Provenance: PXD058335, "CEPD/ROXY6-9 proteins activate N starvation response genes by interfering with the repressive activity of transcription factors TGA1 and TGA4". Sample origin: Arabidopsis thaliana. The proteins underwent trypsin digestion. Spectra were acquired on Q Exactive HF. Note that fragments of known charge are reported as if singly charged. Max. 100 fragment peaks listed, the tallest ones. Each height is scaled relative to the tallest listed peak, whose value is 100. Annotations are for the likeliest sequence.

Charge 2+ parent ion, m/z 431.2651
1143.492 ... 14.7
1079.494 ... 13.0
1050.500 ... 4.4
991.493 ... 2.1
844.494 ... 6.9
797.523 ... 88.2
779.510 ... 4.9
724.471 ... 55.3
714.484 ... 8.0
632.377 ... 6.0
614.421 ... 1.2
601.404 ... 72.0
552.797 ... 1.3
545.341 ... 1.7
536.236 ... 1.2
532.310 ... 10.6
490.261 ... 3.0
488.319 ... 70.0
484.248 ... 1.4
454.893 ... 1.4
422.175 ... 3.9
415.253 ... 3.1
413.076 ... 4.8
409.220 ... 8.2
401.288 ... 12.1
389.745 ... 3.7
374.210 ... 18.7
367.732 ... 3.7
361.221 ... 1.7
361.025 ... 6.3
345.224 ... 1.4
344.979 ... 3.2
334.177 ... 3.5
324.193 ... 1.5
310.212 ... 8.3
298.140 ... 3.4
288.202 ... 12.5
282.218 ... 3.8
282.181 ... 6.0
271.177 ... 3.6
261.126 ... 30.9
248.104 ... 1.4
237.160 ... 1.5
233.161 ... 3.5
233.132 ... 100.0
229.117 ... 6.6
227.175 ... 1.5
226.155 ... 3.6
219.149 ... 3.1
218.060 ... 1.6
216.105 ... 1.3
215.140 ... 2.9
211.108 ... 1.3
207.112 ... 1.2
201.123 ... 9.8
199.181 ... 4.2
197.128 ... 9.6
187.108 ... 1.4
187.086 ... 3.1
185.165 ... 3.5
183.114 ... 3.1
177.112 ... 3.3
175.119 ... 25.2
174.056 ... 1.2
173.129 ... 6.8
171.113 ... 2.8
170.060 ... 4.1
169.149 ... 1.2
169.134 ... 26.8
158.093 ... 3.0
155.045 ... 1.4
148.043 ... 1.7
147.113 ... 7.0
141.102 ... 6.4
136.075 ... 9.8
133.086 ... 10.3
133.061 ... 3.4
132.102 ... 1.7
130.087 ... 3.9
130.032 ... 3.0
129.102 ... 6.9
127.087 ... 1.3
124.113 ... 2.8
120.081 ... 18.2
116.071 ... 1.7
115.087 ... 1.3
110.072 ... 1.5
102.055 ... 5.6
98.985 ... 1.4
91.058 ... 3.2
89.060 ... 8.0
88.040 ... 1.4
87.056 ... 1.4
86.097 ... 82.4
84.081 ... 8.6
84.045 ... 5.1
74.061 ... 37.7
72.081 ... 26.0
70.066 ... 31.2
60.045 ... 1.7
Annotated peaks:
* 175.119 = y1+
* 288.202 = y2+
* 401.288 = y3+
* 488.319 = y4+
* 601.404 = y5+
* 714.484 = y6+
* 261.126 = b2+
* 374.210 = b3+
* 158.093 = y1-NH3+
* 271.177 = y2-NH3+
* 197.128 = b2-CH4SO+
* 310.212 = b3-CH4SO+
* 233.132 = a2+
* 173.129 = int LS-CO
* 183.114 = int LS-H2O
* 199.181 = int LL-CO
* 201.123 = int LS
* 227.175 = int LL
* 60.045 = Imm-S
* 86.097 = Imm-L/I
Proposed peptides:
#1 M(ox)LLSLLR - 98%
Modified residues: oxidation on M1 | Theoretical neutral mass: 860.5154 Da | Explained intensity: 46% | Bonds covered: 6 of 6